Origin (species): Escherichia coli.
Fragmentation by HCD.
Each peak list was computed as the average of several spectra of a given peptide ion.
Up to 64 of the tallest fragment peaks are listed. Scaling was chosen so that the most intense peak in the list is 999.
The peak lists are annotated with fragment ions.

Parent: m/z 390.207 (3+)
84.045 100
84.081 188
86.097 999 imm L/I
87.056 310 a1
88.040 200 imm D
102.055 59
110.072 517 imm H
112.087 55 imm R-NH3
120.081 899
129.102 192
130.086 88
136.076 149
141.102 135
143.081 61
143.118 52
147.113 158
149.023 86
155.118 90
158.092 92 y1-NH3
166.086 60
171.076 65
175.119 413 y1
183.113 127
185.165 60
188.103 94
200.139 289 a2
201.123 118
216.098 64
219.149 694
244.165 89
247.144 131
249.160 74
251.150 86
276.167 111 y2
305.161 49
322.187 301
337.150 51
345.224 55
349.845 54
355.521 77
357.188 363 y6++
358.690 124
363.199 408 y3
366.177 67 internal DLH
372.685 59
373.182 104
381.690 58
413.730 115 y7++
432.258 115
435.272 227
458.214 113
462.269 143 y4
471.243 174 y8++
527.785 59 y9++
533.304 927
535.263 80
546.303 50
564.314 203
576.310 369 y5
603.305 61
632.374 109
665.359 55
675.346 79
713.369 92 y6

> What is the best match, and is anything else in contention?
NLDLHNVSTR
Confidence: confident

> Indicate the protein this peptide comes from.
Protein-L-isoaspartate O-methyltransferase (pcm, P0A7A5), residues 119 to 128.

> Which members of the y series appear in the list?
y1, y2, y3, y4, y5, y6, y7, y8 and y9.

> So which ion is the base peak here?
The signal at m/z 86.097 is annotated imm L/I: the immonium ion of leucine or isoleucine.